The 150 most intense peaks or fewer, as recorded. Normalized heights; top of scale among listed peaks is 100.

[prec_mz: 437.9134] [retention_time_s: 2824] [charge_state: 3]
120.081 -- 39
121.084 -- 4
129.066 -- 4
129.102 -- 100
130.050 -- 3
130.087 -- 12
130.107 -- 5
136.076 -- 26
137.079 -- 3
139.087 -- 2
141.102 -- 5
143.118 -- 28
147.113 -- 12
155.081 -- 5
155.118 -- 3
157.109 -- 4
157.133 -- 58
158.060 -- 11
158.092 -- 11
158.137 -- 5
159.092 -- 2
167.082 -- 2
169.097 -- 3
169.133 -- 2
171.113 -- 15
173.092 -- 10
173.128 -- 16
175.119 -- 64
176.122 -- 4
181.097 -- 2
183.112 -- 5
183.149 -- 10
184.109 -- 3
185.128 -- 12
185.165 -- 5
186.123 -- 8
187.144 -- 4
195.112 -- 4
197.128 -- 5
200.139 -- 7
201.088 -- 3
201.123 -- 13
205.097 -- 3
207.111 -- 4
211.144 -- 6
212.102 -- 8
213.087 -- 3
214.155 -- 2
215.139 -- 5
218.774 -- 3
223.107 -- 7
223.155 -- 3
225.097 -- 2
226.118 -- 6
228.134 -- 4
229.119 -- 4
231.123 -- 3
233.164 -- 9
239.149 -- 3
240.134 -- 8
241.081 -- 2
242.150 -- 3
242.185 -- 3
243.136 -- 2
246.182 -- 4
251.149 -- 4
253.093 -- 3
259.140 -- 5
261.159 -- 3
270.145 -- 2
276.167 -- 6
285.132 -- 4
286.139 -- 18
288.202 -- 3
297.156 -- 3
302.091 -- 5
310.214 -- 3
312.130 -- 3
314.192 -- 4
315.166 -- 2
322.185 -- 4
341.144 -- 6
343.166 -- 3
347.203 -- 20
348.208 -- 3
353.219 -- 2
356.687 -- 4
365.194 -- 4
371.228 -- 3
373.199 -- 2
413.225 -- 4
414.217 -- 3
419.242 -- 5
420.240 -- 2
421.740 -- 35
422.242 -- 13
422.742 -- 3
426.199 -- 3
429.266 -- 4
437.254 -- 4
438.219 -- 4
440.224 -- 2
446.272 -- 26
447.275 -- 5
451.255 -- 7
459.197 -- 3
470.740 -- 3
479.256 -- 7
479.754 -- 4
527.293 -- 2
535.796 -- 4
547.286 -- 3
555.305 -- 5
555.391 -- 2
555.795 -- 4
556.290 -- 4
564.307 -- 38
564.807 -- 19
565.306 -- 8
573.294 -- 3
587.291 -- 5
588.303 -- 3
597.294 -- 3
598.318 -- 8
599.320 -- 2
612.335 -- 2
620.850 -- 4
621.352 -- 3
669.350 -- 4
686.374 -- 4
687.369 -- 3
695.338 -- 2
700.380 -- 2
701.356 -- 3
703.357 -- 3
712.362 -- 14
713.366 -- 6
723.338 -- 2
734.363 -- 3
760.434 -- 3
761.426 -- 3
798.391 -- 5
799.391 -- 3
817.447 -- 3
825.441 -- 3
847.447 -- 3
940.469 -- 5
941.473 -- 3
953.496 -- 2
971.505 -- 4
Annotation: 175.119 [y1+ +R]; 421.740 [y6++]; 479.256 [y7++ +D]; 535.796 [y8++ +L]; 564.307 [y9++ +G]; 620.850 [y10++ +L]; 185.128 [b2+ +AL]; 242.150 [b3+ +G]; 157.109 [y1-H2O+]; 158.092 [y1-NH3+]; 314.192 [y2-NH3+]; 451.255 [y3-NH3+]; 598.318 [y4-NH3+]; 712.362 [y5-NH3+]; 356.687 [y5-NH3++]; 825.441 [y6-NH3+]; 413.225 [y6-NH3++]; 940.469 [y7-NH3+]; 470.740 [y7-NH3++]; 555.305 [y9-H2O++]; 555.795 [y9-NH3++]; 612.335 [y10-NH3++]; 157.133 [a2+]; 214.155 [a3+]; 286.139 [GLD internal]; 120.081 [imm F]; 121.084 [imm F isotope]; 158.137 [a2+ isotope]; 176.122 [y1+ isotope]; 422.242 [y6++ isotope]; 422.742 [y6++ 2nd isotope]; 479.754 [y7++ isotope]; 564.807 [y9++ isotope]; 565.306 [y9++ 2nd isotope]; 599.320 [y4-NH3+ isotope]; 621.352 [y10++ isotope]; 713.366 [y5-NH3+ isotope]; 941.473 [y7-NH3+ isotope]
Peptide: ALGLDINFHRR
Confidence: 99%
Mods: none; Theoretical neutral mass: 1310.7208 Da; Share of listed intensity explained: 40%; Cleavages seen: 6 of 10; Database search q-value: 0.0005; Order not shown by the fragments: I6-R10

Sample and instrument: Proteins were proteolysed with trypsin. Recorded with HCD fragmentation (instrument: Q Exactive).